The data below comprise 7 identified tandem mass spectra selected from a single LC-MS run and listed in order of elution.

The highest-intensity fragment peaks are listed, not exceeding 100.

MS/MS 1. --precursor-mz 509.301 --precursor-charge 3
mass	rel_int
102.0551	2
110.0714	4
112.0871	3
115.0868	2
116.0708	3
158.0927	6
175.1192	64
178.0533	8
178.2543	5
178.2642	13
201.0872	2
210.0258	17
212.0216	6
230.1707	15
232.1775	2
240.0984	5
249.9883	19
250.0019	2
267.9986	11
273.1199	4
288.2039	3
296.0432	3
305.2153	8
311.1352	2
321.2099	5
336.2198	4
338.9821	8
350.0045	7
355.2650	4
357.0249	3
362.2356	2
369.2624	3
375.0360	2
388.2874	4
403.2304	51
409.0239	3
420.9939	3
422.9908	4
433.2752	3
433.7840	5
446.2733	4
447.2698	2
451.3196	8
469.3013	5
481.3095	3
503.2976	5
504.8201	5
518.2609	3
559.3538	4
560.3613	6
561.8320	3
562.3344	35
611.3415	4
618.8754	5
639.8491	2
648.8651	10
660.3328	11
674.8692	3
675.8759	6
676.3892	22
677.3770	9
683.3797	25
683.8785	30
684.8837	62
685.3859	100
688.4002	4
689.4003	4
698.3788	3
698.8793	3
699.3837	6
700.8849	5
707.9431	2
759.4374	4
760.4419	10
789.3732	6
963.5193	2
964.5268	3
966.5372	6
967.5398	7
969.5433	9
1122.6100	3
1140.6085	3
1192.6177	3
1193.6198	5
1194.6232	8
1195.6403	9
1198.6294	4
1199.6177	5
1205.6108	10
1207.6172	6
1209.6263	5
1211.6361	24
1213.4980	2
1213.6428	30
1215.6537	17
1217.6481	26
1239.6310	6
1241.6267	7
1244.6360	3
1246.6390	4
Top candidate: [TMTpro]-K[TMTpro]EAADLDR 0.99
Peak annotations: E immonium = 102.0551, R-NH3 immonium = 112.0871, y1-NH3 = 158.0927, y1 = 175.1192, y2-NH3 = 273.1199, intact tag = 305.2153, b1++ = 369.2624, y3 = 403.2304, b2++ = 433.7840, b3++ = 469.3013, prec-H2O+++ = 503.2976, b4++ = 504.8201, y4 = 518.2609, b5++ = 562.3344, b6++ = 618.8754, y6 = 660.3328, b7++ = 676.3892, y7 = 789.3732

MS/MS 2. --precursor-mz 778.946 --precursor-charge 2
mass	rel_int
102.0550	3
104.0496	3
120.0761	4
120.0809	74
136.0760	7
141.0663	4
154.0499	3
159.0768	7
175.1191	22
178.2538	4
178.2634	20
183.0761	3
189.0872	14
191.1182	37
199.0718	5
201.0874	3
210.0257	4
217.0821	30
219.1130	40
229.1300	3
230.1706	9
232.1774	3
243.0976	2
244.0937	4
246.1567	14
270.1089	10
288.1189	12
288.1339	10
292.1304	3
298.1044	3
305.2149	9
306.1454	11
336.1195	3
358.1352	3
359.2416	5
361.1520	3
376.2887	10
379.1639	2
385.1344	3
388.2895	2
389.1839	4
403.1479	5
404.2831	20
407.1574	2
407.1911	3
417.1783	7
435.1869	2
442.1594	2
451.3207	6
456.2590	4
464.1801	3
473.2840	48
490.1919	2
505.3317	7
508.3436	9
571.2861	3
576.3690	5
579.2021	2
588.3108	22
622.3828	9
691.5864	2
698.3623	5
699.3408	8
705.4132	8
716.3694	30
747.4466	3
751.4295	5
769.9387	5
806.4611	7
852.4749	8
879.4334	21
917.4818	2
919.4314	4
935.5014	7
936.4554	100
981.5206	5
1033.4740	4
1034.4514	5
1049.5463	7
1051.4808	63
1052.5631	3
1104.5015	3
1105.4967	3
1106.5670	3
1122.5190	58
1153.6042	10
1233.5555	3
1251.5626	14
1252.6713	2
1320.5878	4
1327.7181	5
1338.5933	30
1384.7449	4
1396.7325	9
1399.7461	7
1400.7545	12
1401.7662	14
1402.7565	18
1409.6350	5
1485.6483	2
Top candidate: [TMTpro]-VTAETENGK[TMTpro] 0.90
Peak annotations: E immonium = 102.0550, intact tag = 305.2149, a1 = 376.2887, b1 = 404.2831, y1 = 451.3207, b2 = 505.3317, y2 = 508.3436, b3 = 576.3690, y3 = 622.3828, b4 = 705.4132, y4 = 751.4295, prec-H2O++ = 769.9387, b5 = 806.4611, y5 = 852.4749, b6 = 935.5014, y6 = 981.5206, b7 = 1049.5463, y7 = 1052.5631, b8 = 1106.5670, y8 = 1153.6042

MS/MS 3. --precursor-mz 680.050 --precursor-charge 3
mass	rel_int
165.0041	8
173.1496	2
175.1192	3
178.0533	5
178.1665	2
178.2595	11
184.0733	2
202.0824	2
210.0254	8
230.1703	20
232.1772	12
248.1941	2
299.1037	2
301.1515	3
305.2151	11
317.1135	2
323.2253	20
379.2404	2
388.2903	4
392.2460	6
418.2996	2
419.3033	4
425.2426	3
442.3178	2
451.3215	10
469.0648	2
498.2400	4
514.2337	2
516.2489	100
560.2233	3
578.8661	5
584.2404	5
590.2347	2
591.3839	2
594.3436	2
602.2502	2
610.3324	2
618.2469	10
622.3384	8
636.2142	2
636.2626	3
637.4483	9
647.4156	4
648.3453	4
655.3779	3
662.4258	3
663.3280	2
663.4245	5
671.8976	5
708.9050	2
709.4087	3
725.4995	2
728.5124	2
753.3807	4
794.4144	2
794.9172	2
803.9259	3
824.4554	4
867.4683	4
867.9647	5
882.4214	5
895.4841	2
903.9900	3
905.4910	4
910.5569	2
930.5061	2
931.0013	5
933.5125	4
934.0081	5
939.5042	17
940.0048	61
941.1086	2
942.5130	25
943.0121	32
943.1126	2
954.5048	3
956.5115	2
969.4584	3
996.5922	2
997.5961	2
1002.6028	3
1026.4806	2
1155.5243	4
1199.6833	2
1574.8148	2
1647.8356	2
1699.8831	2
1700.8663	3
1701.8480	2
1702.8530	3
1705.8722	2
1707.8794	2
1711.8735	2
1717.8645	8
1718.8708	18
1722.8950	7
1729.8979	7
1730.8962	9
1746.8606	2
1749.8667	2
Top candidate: [TMTpro]-STEMESGEK[TMTpro]K[TMTpro] 0.90
Peak annotations: intact tag = 305.2151, b1 = 392.2460, y2++ = 442.3178, y1 = 451.3215, y5++ = 578.8661, a3 = 594.3436, b3 = 622.3384, y7++ = 708.9050, b4 = 753.3807, b9++ = 794.4144, b9++ isotope = 794.9172, b5 = 882.4214, b6 = 969.4584, b7 = 1026.4806, b8 = 1155.5243

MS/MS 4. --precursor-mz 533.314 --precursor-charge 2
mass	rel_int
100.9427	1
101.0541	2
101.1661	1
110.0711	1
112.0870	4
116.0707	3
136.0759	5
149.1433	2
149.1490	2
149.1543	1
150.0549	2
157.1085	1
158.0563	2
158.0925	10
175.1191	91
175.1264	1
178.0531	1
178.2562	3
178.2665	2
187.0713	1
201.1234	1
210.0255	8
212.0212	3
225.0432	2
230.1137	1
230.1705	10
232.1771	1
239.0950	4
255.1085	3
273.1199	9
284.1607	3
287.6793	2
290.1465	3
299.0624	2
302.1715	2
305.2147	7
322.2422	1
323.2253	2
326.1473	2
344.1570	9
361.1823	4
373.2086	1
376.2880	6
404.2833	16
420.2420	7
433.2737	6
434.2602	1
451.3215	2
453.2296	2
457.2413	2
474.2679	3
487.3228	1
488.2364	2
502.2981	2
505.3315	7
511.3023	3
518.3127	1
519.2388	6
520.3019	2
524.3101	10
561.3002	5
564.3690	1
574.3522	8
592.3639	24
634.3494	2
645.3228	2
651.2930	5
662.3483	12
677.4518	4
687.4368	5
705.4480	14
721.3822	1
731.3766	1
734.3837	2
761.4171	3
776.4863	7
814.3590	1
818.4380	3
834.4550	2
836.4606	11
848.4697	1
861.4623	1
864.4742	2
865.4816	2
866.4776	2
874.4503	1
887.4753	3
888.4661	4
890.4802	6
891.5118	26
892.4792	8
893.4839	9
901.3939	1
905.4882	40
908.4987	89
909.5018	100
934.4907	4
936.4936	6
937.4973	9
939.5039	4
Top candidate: [TMTpro]-VTSIADR 0.99
Peak annotations: R-NH3 immonium = 112.0870, y1-H2O = 157.1085, y1-NH3 = 158.0925, y1 = 175.1191, y2-NH3 = 273.1199, int(TSI-H2O) = 284.1607, y2 = 290.1465, int(TSI) = 302.1715, intact tag = 305.2147, y3-NH3 = 344.1570, y3 = 361.1823, int(TSIA) = 373.2086, a1 = 376.2880, b1 = 404.2833, y4-NH3 = 457.2413, y4 = 474.2679, b2-H2O = 487.3228, b2 = 505.3315, prec-H2O++ = 524.3101, y5 = 561.3002, a3 = 564.3690, b3-H2O = 574.3522, b3 = 592.3639, y6-NH3 = 645.3228, y6 = 662.3483, a4 = 677.4518, b4-H2O = 687.4368, b4 = 705.4480, b5 = 776.4863, b6 = 891.5118

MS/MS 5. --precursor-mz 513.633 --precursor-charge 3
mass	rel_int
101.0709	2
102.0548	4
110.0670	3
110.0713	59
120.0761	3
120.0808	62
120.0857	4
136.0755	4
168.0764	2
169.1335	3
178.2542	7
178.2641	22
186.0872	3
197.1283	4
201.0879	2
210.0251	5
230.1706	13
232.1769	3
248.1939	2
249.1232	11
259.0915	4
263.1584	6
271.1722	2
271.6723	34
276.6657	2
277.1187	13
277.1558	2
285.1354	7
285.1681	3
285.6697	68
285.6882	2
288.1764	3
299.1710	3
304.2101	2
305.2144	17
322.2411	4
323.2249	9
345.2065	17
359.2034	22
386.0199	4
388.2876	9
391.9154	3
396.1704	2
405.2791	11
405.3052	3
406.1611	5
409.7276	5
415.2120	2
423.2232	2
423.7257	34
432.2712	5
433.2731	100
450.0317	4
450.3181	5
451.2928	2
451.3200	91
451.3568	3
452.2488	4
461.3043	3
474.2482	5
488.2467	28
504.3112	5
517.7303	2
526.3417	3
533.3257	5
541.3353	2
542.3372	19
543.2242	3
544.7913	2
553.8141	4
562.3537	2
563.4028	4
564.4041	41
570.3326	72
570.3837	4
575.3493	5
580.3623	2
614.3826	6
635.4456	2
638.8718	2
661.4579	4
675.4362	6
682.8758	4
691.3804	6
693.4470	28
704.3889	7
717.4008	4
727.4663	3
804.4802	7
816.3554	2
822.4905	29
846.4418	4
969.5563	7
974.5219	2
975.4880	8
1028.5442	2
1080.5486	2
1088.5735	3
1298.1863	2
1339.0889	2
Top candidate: [TMTpro]-QHFEEIK[TMTpro] 0.99
Peak annotations: Q immonium = 101.0709, E immonium = 102.0548, H immonium = 110.0713, F immonium = 120.0808, int(FE-CO) = 249.1232, int(EE) = 259.0915, b2-H2O++ = 276.6657, int(FE) = 277.1187, b2-NH3++ = 277.1558, int(HF) = 285.1354, b2++ = 285.6697, intact tag = 305.2144, b3++ = 359.2034, a1 = 405.2791, int(FEE) = 406.1611, b4-NH3++ = 415.2120, b4++ = 423.7257, b1 = 433.2731, y1 = 451.3200, b5++ = 488.2467, a2 = 542.3372, int(HFEE) = 543.2242, b6++ = 544.7913, y6++ = 553.8141, y2 = 564.4041, b2 = 570.3326, y3-H2O = 675.4362, y3 = 693.4470, b3 = 717.4008, y4-H2O = 804.4802, y4 = 822.4905, b4 = 846.4418, y5 = 969.5563, b5 = 975.4880, b6 = 1088.5735

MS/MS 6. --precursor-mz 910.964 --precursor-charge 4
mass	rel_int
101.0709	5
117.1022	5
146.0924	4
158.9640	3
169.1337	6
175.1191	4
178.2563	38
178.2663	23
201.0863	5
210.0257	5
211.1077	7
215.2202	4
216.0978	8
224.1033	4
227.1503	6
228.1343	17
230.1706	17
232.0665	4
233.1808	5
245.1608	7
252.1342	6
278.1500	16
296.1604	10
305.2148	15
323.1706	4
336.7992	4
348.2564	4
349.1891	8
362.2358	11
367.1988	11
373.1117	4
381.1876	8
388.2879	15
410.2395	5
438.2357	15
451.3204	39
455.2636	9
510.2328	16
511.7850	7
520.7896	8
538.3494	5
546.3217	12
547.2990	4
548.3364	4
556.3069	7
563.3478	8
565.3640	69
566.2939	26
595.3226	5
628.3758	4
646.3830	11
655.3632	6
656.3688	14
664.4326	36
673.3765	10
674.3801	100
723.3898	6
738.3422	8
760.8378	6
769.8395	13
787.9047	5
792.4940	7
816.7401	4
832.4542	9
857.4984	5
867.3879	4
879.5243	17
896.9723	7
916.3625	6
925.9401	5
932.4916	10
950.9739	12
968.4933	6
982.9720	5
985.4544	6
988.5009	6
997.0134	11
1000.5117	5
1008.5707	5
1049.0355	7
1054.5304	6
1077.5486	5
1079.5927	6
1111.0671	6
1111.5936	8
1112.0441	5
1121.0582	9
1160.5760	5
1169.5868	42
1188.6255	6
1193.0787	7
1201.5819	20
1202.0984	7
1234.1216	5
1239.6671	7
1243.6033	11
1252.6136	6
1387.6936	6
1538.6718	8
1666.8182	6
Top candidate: [TMTpro]-GPSQPPTAAQPSGPVNM[Oxidation]EETRPEGGYFSK[TMTpro] 0.90
Peak annotations: Q immonium = 101.0709, int(PPT-H2O) = 278.1500, int(PPT) = 296.1604, intact tag = 305.2148, int(QPP) = 323.1706, b1 = 362.2358, int(PPTA) = 367.1988, int(PPTAA) = 438.2357, y1 = 451.3204, y2 = 538.3494, b3 = 546.3217, int(PPTAAQ) = 566.2939, a4 = 646.3830, b4-H2O = 656.3688, b4 = 674.3801, y10++ = 723.3898, y11++ = 787.9047, y14-CH4SO++ = 950.9739, y14++ = 982.9720, y19-CH4SO++ = 1169.5868, y8 = 1188.6255, y19-NH3++ = 1193.0787, y19++ = 1201.5819, b10 = 1239.6671

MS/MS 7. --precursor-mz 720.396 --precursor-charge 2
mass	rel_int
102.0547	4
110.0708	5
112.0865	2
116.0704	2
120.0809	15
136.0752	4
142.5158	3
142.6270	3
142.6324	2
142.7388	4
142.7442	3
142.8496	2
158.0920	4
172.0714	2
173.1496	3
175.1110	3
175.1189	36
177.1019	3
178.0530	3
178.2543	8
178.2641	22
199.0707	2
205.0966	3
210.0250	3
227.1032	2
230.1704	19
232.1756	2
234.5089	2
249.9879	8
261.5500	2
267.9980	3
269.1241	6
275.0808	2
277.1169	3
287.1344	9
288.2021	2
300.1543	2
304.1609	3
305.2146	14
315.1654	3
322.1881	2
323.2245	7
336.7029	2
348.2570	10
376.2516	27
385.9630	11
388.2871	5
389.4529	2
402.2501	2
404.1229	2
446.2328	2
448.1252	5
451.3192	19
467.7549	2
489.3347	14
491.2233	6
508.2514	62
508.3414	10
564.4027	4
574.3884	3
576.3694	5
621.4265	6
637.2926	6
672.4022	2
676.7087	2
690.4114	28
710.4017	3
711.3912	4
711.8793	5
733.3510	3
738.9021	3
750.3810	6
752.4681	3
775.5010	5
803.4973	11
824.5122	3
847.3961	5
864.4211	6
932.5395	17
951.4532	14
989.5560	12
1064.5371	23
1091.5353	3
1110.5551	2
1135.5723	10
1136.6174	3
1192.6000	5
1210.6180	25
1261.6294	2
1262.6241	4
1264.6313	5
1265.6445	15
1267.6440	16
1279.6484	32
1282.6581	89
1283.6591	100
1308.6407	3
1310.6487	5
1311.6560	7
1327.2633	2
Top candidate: [TMTpro]-ALSNIEGFER 0.99
Peak annotations: E immonium = 102.0547, R-NH3 immonium = 112.0865, F immonium = 120.0809, y1-NH3 = 158.0920, y1 = 175.1189, y2-NH3 = 287.1344, int(IEG) = 300.1543, y2 = 304.1609, intact tag = 305.2146, int(LSN) = 315.1654, a1 = 348.2570, b1 = 376.2516, b2 = 489.3347, y4-NH3 = 491.2233, y4 = 508.2514, b3 = 576.3694, y5 = 637.2926, b4-H2O = 672.4022, b4 = 690.4114, prec-H2O++ = 711.3912, prec-NH3++ = 711.8793, y6-NH3 = 733.3510, y6 = 750.3810, a5 = 775.5010, b5 = 803.4973, y7-NH3 = 847.3961, y7 = 864.4211, b6 = 932.5395, y8 = 951.4532, b7 = 989.5560, y9 = 1064.5371, b8 = 1136.6174

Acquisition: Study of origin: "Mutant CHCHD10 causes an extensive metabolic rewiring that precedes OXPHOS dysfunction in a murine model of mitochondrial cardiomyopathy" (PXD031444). The biological source of the sample is Mus musculus. Recorded for this sample: material: heart. Proteins were proteolysed with trypsin. MS instrument: Orbitrap Fusion Lumos | fragmentation: HCD.